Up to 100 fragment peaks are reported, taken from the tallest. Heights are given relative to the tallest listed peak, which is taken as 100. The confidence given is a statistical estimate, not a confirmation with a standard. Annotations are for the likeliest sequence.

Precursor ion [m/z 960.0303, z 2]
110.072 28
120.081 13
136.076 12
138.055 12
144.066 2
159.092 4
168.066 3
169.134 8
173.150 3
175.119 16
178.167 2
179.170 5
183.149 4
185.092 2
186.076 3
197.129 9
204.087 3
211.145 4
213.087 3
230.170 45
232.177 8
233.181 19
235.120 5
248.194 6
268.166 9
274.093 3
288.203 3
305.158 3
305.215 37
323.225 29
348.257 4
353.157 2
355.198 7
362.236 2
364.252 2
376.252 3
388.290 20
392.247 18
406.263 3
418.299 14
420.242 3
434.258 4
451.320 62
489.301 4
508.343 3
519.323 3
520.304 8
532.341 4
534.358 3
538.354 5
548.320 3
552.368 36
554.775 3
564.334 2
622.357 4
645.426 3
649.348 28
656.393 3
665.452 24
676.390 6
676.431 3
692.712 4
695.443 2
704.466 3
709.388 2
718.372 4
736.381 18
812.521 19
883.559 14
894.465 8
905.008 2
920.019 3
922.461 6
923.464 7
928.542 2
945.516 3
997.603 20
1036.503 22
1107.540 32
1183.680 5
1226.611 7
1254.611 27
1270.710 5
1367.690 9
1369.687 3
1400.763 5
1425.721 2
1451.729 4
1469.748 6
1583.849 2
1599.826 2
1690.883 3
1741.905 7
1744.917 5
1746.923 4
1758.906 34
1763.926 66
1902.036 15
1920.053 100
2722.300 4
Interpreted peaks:
451.320: y_1 +K(+304.21)
552.368: y_2 +T
665.452: y_3 +L
812.521: y_4 +F
883.559: y_5 +A
997.603: y_6 +N
1183.680: y_7 +W
1270.710: y_8 +S
392.247: b_1 +(+304.21)-S
520.304: b_2 +Q
649.348: b_3 +E
736.381: b_4 +S
922.461: b_5 +W
1036.503: b_6 +N
1107.540: b_7 +A
1254.611: b_8 +F
1367.690: b_9 +L
534.358: y_2-H2O
718.372: b_4-H2O
364.252: a_1
894.465: a_5
1226.611: a_8
120.081: Imm-F
159.092: Imm-W
305.215: whole tag
First choice: (+304.21)-SQESWNAFLTK(+304.21) - 0.99
Formula: C75[13C]14H137N17[15N]4O25
Calculated monoisotopic mass: 1918.0446 Da
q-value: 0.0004
Protein match: Trafficking protein particle complex subunit 10 (TRAPPC10, A0A9F2QWF3)
Residues: 194-204
Species: Python bivittatus
Precursor neutral mass: 1918.046 Da
Order not shown by the fragments: none

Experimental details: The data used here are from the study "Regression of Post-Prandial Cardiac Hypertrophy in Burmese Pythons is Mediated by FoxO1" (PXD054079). The specimen is from Python bivittatus. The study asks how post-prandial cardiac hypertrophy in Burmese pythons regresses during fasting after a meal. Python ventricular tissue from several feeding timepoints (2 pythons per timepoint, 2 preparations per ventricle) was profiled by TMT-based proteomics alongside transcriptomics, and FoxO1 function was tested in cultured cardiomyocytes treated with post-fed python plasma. The peptides result from digestion with trypsin. The instrument in this experiment was Q Exactive HF-X. Fragments with a clear isotope pattern were recalculated as singly charged ions.